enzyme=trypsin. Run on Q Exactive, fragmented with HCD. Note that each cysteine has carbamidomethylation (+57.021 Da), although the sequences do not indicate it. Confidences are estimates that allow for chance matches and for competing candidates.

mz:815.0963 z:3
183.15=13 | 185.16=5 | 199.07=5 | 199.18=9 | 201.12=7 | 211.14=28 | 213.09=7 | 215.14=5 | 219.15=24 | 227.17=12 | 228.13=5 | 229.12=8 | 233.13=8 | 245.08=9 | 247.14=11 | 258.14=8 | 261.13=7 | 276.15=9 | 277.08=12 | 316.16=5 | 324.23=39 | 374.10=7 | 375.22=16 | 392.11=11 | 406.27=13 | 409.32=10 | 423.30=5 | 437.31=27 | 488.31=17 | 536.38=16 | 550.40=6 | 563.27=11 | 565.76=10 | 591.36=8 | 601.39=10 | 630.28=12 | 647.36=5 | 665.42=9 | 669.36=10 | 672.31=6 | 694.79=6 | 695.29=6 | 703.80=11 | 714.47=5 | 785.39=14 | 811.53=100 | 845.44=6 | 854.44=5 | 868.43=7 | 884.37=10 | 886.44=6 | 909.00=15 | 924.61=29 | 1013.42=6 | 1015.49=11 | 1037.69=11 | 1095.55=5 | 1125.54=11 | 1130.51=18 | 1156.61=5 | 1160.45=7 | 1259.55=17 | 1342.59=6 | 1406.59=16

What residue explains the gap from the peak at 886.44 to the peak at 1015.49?
Difference 129.05, in line with glutamate (E) (residue mass 129.04).

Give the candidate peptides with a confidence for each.
FVSSHGGLTEDEM[Oxidation]IIPLIIVEK
Assignment confidence: high

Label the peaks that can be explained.
811.53 y7, 324.23 int. IIP, 924.61 y8, 211.14 int. IP, 437.31 int. IIPL, 219.15 a2, 1130.51 b11, 1259.55 b12, 488.31 y4, 1406.59 b13, 375.22 y3, 536.38 int. PLIIV, 785.39 b8, 406.27 y7(2+), 183.15 int. IP-28, 277.08 int. EM[Oxidation], 630.28 b12(2+), 227.17 int. II, 703.80 b13(2+), 1037.69 y9, 392.11 int. DEM[Oxidation], 247.14 b2, 1015.49 b10, 565.76 b11(2+), 601.39 y5, 199.18 int. II-28, 245.08 int. ED, 276.15 y2, 665.42 int. PLIIVE, 233.13 int. M[Oxidation]I-28, 258.14 y2-18, 229.12 int. VE, 261.13 int. M[Oxidation]I, 201.12 int. VE-28, 374.10 int. DEM[Oxidation]-18, 868.43 b9-18, 695.29 b13-18(2+) iso1, 672.31 b7, 1342.59 b13-64, 886.44 b9, 694.79 b13-18(2+), 714.47 y6, 215.14 int. LT, 316.16 b3-18, 228.13 int. GGL

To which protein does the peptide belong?
Type I phosphodiesterase/nucleotide pyrophosphatase (Cthe_1517, A3DFL6, Acetivibrio thermocellus), residues 347 to 368.